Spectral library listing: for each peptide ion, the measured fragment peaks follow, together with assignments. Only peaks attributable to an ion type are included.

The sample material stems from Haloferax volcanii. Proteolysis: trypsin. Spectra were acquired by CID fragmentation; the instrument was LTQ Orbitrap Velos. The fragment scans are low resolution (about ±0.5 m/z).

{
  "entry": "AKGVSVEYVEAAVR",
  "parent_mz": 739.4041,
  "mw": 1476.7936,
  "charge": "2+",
  "mz_array": [416.31, 542.43, 545.41, 644.54, 704.22, 807.57, 808.70, 933.75, 936.54, 937.67, 1035.73, 1122.75, 1123.66, 1278.87, 1279.83],
  "intensity_array": [13, 12, 24, 24, 37, 55, 24, 15, 58, 31, 30, 100, 63, 49, 27],
  "annotation": ["y4", "b6", "y5", "y6", "y13(2+)", "y7", "y7 iso1", "b9", "y8", "y8 iso1", "y9", "y10", "y10 iso1", "y12", "y12 iso1"]
}
Reliability: near certain, 99%

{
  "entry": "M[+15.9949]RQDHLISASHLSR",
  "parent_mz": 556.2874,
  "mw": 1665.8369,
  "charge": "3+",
  "mz_array": [262.25, 328.81, 342.76, 379.58, 399.51, 436.01, 455.87, 499.37, 547.24, 599.63, 684.38, 685.54, 757.61, 758.55, 870.77],
  "intensity_array": [10, 54, 47, 12, 100, 34, 56, 14, 10, 27, 61, 13, 87, 24, 40],
  "annotation": ["y2", "y9(3+)", "b5(2+)", "y7(2+)", "b6(2+)", "y8(2+)", "b7(2+)", "b8(2+)", "b4", "y5", "b5", "b5 iso1", "y7", "y7 iso1", "y8"]
}
Reliability: near certain, 98%

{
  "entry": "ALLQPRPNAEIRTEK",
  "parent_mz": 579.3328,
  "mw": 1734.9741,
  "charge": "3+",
  "mz_array": [185.19, 518.28, 656.15, 720.27, 776.78],
  "intensity_array": [3, 27, 100, 34, 47],
  "annotation": ["b2", "y13(3+)", "y11(2+)", "y12(2+)", "y13(2+)"]
}
Reliability: near certain, 99%

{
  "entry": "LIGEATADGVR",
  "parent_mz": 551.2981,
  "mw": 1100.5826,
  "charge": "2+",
  "mz_array": [199.18, 227.23, 284.24, 413.18, 484.39, 618.54, 638.58, 671.55, 689.59, 690.52, 875.50, 876.45],
  "intensity_array": [16, 20, 12, 19, 8, 29, 7, 7, 63, 10, 100, 29],
  "annotation": ["a2", "b2", "b3", "b4", "b5", "y6", "b7-H2O", "y7-H2O", "y7", "y7 iso1", "y9", "y9 iso1"]
}
Reliability: near certain, 99%